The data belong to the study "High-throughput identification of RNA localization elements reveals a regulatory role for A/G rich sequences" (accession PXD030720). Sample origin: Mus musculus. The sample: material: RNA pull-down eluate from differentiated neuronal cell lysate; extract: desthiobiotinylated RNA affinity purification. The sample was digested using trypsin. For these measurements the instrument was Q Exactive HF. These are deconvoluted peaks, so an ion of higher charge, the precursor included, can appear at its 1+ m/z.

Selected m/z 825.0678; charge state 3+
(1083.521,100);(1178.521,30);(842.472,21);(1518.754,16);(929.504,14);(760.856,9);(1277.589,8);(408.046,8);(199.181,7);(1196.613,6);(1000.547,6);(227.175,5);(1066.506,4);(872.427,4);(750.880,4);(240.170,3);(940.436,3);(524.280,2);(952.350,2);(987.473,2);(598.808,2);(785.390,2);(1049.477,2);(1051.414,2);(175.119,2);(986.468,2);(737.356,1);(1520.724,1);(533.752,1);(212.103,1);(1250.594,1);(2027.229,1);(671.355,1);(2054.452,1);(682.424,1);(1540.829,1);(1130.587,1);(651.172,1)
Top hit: IIDKEGDDYEVLPNSNFYVSR (prob. 99%)
Modified residues: none; Molecular formula: C110H165N27O38; Mass error: +0.3 ppm; Explained intensity: 64%; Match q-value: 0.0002; From protein: Structural maintenance of chromosomes protein 4 (Smc4, Q8CG47); Location: 165-185; Measured neutral mass: 2472.182 Da; Order not fixed by the main ion series: K4-Y9, Y18-S20
Peaks accounted for: 175.12 [y1] | 199.18 [a2] | 212.10 [internal-PN] | 227.18 [b2] | 524.28 [y4] | 533.75 [y9-NH3^2+] | 598.81 [y10^2+] | 671.36 [y5] | 785.39 [y6] | 872.43 [y7] | 986.47 [y8] | 1049.48 [b9] | 1066.51 [y18^2+] | 1083.52 [y9] | 1178.52 [b10] | 1196.61 [y10] | 1277.59 [b11]